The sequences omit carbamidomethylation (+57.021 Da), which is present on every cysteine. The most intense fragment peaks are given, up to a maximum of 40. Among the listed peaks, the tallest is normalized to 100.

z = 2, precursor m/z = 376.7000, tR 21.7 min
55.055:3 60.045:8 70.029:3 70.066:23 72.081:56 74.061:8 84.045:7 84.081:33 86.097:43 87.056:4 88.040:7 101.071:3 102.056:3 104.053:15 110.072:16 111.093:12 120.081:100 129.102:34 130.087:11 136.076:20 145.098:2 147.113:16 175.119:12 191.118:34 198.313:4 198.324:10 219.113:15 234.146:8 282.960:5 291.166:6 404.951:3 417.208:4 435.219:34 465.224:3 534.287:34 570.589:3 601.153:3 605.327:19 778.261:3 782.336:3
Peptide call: FAVGSGSK (confident, 99%)
Mods: none; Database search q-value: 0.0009; Protein match: Actin-related protein 2/3 complex subunit (A0A5K4F1Q8); Order not fixed by the main ion series: G4-S5
Matched peaks:
60.045: S immonium
72.081: V immonium
84.081: K-NH3 immonium
120.081: F immonium
129.102: y1-H2O
130.087: y1-NH3
147.113: y1
191.118: a2
219.113: b2
234.146: y2
291.166: y3
417.208: y5-H2O
435.219: y5
534.287: y6
605.327: y7

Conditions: The sample is from Schistosoma mansoni. Conditions of this sample: material: esophageal fragment; time: adult, 45 days after mouse infection. The digesting enzyme was trypsin.